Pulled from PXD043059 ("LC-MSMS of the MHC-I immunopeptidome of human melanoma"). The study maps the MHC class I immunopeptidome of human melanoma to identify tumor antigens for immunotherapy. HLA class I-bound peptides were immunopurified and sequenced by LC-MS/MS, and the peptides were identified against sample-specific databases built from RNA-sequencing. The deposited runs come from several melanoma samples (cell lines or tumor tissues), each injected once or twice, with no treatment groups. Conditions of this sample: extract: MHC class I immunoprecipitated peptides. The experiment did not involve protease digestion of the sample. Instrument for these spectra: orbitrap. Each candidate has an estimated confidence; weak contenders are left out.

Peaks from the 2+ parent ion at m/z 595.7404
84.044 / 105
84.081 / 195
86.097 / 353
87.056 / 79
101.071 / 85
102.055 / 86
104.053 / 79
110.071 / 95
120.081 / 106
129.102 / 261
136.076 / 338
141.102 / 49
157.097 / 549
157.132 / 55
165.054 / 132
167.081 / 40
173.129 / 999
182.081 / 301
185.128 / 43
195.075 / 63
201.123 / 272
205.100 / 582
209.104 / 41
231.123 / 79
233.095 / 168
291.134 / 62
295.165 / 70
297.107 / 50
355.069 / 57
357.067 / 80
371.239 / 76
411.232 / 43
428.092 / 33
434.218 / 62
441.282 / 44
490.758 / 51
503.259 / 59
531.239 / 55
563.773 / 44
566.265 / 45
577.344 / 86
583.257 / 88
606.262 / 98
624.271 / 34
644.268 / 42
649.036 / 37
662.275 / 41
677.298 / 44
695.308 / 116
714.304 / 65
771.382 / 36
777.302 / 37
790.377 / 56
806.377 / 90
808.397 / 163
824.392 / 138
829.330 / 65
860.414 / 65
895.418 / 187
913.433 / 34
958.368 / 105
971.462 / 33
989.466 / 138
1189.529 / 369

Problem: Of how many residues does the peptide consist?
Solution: Peptide length = 10 residues.

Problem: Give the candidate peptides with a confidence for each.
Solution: TMEDGKTMDY 99%

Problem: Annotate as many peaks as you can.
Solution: immonium E-H2O 84.044; immonium K-NH3 84.081; immonium E 102.055; immonium M 104.053; immonium Y 136.076; y1 182.081; a2 205.100; b2 233.095; y2 297.107; b6-H2O 644.268; b6 662.275; y6 714.304; y7 829.330; y8 958.368

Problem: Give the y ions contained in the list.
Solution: y1, y2, y6, y7 and y8.

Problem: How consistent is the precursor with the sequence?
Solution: That is an error of +2.6 ppm, since the calculated m/z is 595.7388.

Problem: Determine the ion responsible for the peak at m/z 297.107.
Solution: At m/z 297.107: y2, corresponding to the last 2 residues (DY), charge 1+.